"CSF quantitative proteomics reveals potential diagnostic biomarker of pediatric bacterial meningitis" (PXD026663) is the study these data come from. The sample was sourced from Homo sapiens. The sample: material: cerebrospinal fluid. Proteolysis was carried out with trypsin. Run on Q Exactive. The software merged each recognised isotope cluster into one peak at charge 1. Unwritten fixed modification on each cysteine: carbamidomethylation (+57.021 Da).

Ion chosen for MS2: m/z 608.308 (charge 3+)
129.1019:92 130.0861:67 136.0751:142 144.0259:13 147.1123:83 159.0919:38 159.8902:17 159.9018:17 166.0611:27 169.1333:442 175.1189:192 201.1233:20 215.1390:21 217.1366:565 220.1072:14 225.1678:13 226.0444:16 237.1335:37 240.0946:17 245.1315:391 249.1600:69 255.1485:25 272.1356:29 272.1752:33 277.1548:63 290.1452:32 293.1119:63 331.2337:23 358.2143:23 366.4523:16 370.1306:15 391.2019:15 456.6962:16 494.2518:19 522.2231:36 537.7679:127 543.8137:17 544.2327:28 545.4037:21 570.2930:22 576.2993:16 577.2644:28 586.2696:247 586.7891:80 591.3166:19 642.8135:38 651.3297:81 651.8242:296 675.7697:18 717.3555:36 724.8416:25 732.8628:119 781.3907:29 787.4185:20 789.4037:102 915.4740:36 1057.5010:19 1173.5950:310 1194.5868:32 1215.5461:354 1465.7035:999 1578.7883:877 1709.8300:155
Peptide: LMIYEVSNRPSGVSN[Deamidated]R
Confidence: 98%
Modifications: deamidation on N15
Chemical formula: C77H127N23O26S
Monoisotopic mass: 1821.9043 Da
Intensity explained: 66%
Backbone bonds with an ion: 10 of 15
Annotation: 175.1189 is y1; 290.1452 is y2; 717.3555 is y7; 494.2518 is y9++; 537.7679 is y10++; 1173.5950 is y11; 651.8242 is y12++; 1465.7035 is y13; 1578.7883 is y14; 1709.8300 is y15; 245.1315 is b2; 358.2143 is b3; 272.1356 is y2-H2O; 1057.5010 is y10-NH3; 642.8135 is y12-H2O++; 724.8416 is y13-NH3++; 781.3907 is y14-NH3++; 217.1366 is a2; 249.1600 is IY-CO internal; 277.1548 is IY internal; 293.1119 is YE internal; 136.0751 is imm Y